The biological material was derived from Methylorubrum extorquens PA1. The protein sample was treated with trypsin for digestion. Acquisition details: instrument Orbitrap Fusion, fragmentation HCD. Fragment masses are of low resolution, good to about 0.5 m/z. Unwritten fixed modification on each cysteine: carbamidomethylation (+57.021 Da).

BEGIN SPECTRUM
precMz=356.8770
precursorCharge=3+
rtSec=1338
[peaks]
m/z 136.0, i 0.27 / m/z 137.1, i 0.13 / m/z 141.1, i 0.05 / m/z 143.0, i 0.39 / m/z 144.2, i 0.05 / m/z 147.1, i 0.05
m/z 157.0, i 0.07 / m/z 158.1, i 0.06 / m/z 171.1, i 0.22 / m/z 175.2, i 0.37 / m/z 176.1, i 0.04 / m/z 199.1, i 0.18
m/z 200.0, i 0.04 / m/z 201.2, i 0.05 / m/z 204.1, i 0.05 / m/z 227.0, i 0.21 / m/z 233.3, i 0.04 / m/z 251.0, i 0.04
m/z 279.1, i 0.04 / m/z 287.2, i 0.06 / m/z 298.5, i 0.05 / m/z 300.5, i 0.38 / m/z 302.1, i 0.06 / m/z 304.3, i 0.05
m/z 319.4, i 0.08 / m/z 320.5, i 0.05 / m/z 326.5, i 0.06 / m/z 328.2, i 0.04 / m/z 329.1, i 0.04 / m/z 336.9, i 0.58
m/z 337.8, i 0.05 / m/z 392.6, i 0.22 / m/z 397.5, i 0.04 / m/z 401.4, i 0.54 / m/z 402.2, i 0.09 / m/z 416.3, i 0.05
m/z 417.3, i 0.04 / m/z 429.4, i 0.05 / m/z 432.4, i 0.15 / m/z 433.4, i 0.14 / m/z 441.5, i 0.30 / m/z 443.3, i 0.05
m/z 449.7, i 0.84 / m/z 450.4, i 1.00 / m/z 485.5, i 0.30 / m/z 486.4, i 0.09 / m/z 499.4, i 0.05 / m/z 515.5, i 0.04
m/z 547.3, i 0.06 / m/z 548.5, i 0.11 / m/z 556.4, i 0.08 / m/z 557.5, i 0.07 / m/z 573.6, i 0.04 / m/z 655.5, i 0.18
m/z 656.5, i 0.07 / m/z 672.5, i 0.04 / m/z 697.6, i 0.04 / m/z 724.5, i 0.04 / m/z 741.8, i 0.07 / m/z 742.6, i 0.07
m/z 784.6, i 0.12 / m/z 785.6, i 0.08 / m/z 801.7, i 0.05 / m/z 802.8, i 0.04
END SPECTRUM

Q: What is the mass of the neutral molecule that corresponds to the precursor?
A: 1067.609 Da, from (m/z − 1.00728) × 3.

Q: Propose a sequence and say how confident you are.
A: VAPEVIRER
Probability: 0.99

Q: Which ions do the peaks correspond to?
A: 143.0 a(2); 171.1 b(2); 175.2 y(1); 199.1 b(4) 2+; 300.5 y(7) 3+; 336.9 y(5) 2+; 401.4 y(6) 2+; 449.7 y(7) 2+; 485.5 y(8) 2+; 672.5 y(5)

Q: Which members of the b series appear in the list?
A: b2 and b4.